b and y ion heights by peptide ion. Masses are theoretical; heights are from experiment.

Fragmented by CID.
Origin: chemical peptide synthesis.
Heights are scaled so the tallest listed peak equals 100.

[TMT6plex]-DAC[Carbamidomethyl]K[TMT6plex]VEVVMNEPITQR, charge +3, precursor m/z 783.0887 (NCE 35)
  (303.178, 1) = y2
  (345.197, 12) = b1
  (372.206, 1) = y6^2+
  (404.225, 4) = y3
  (416.234, 5) = b2
  (467.265, 18) = b4^2+
  (494.748, 1) = y8^2+
  (517.309, 28) = y4
  (544.282, 3) = y9^2+
  (576.265, 8) = b3
  (581.321, 77) = b6^2+
  (593.816, 3) = y10^2+
  (614.362, 75) = y5
  (630.855, 67) = b7^2+
  (658.337, 5) = y11^2+
  (680.389, 84) = b8^2+
  (707.872, 6) = y12^2+
  (743.405, 17) = y6
  (745.909, 45) = b9^2+
  (802.931, 50) = b10^2+
  (857.448, 24) = y7
  (867.452, 100) = b11^2+
  (886.501, 8) = y13^2+
  (915.978, 15) = b12^2+
  (933.523, 2) = b4
  (966.516, 5) = y14^2+
  (972.520, 14) = b13^2+
  (988.488, 39) = y8
  (1002.034, 39) = y15^2+
  (1032.591, 4) = b5
  (1087.073, 14) = b15^2+
  (1087.556, 47) = y9
  (1161.634, 3) = b6
  (1186.625, 19) = y10
  (1260.702, 4) = b7
  (1315.667, 9) = y11
  (1359.771, 4) = b8
  (1414.736, 3) = y12

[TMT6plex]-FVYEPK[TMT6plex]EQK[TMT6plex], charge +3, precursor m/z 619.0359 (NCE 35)
  (376.276, 5) = y1
  (377.239, 14) = b1
  (476.307, 12) = b2
  (495.821, 1) = y4^2+
  (504.334, 9) = y2
  (544.347, 100) = y5^2+
  (633.377, 5) = y3
  (639.370, 8) = b3
  (676.387, 8) = b7^2+
  (690.400, 14) = y7^2+
  (740.416, 44) = b8^2+
  (768.413, 34) = b4
  (865.466, 1) = b5
  (1087.688, 5) = y5
  (1222.724, 2) = b6

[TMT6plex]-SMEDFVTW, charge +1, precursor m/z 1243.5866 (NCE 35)
  (448.243, 3) = b2
  (577.285, 11) = b3
  (692.312, 90) = b4
  (839.381, 72) = b5
  (938.449, 100) = b6
  (1039.497, 53) = b7